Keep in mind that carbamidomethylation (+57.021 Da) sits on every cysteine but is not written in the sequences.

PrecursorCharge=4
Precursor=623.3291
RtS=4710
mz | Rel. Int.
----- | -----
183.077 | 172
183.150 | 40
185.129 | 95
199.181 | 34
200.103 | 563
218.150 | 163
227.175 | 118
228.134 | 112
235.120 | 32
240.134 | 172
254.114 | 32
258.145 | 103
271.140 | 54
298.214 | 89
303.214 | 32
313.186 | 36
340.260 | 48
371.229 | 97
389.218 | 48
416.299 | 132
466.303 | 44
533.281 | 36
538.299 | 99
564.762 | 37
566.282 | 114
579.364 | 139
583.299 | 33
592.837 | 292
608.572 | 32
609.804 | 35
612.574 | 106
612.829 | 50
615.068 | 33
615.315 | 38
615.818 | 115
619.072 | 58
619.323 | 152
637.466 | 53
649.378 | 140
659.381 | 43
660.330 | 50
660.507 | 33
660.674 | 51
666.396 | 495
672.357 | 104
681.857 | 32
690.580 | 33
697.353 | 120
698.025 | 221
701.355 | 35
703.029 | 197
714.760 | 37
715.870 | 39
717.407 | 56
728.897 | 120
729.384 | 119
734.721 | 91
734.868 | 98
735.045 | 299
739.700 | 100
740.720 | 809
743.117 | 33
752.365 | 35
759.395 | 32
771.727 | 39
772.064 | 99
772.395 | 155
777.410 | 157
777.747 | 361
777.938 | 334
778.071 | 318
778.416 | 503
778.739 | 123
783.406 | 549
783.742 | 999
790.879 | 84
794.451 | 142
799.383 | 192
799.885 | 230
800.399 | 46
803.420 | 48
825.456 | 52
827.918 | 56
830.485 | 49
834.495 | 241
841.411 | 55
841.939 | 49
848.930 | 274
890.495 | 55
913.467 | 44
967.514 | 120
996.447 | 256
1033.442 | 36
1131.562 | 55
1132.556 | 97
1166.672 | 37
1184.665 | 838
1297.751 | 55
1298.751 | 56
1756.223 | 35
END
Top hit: (carb)-VQLQEAERRWEEVQSYIRK, secure, 99%
Mods: carbamylation on the N-terminus | Chemical formula: C108H172N34O34 | Precursor error: +3.9 ppm | From protein: Kinectin (KTN1, Q86UP2) | Location: 488-506 | Observed mass: 2489.287 Da | Order not fixed by the main ion series: E5-E7, R8-E11, R18-K19
Ions assigned:
* 303.214 = y2
* 416.299 = y3
* 579.364 = y4
* 666.396 = y5
* 794.451 = y6
* 825.456 = y12++
* 660.330 = y15+++
* 703.029 = y16+++
* 740.720 = y17+++
* 783.406 = y18+++
* 271.140 = b2
* 841.411 = b7
* 734.868 = b11++
* 799.383 = b12++
* 848.930 = b13++
* 566.282 = b13+++
* 649.378 = y5-NH3
* 777.410 = y6-NH3
* 389.218 = y6-NH3++
* 254.114 = b2-NH3
* 790.879 = b12-NH3++
* 619.072 = prec-NH3++++
* 619.323 = prec-NH3++++ 13C
* 783.742 = y18+++ 13C
* 799.885 = b12++ 13C
Probably mixed in: AQIGTVLPSLIDRLGDAK (3+), giving b2 200.103, y2 218.150, b3 313.186, y6 659.381, y11 1184.665, y12 1297.751

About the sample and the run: Derived from Homo sapiens. enzyme=trypsin. Acquired with HCD fragmentation.